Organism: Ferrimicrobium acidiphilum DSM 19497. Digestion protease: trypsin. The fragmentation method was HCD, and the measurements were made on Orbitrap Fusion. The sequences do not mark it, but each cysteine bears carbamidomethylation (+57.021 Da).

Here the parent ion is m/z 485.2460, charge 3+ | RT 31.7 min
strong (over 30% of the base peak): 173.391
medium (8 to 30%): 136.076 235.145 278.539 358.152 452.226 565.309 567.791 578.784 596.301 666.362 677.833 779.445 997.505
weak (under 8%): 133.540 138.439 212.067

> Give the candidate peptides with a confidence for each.
VYGHW(+31.99)ITINYR
Assignment confidence: high
Other candidates: n/a

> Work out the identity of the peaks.
y3 (452.226), y4 (565.309), y5 (666.362), y6 (779.445), y7 (997.505), y8 2+ (567.791), y9 2+ (596.301), y10 2+ (677.833), a2 (235.145), internal YGH (358.152), Y immonium (136.076)

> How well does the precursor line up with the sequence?
A theoretical m/z of 485.2456 puts the error at +0.8 ppm.